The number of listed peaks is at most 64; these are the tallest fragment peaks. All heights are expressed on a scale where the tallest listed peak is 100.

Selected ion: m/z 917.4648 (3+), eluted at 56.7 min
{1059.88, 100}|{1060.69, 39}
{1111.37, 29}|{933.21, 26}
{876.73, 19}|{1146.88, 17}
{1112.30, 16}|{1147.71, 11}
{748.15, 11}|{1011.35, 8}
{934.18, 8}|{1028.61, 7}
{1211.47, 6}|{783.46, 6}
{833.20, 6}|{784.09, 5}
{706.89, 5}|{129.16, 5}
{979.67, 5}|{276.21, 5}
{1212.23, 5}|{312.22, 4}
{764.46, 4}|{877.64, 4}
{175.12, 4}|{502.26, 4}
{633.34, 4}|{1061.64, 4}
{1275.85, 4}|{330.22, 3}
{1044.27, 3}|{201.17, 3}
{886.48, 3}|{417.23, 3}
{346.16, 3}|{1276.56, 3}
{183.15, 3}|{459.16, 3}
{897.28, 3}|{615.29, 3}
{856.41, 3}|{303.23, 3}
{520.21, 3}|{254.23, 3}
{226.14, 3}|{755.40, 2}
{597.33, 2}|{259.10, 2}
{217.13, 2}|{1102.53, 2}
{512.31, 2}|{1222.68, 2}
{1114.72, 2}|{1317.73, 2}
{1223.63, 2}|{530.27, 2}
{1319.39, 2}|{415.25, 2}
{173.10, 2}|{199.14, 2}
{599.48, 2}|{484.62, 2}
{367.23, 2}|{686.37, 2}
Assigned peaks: a2 at 173.10, y1 at 175.12, b2-H2O at 183.15, b2 at 201.17, y2 at 303.23, b3-H2O at 312.22, b3 at 330.22, b4 at 459.16, b5-H2O at 512.31, b5 at 530.27, b6-H2O at 615.29, b6 at 633.34, y13^2 at 748.15, y14^2 at 783.46, y15^2 at 833.20, y16^2 at 876.73, b9 at 886.48, y17^2 at 933.21, y19^2 at 1011.35, y20^2 at 1059.88, y21^2 at 1111.37, y22^2 at 1146.88, y24^2 at 1275.85
Peptide call: LSEEACPGVLSVAPTVTQPPGREEQR - 99%
Formula: C116H192N34O41S | Calculated mass: 2749.3705 Da | Error: +0.8 ppm | Explained intensity: 58% | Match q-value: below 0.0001 | From protein: A-kinase anchor protein 1, mitochondrial (Akap1, O08715) | Observed mass: 2749.373 Da | Residues whose order the peaks leave open: L1-S2, G8-V9, P14-E24

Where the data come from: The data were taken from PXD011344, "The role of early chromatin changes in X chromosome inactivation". The sample was prepared from Mus musculus. Conditions of this sample: strain: TX1072 female embryonic stem cell line or derived clone; material: embryonic stem cell nuclear extract; extract: anti-FLAG immunoprecipitation, on-bead digest. The protein sample was treated with trypsin for digestion. Mass spectrometer Orbitrap Fusion, fragmentation HCD. Fragment masses are of low resolution, good to about 0.5 m/z.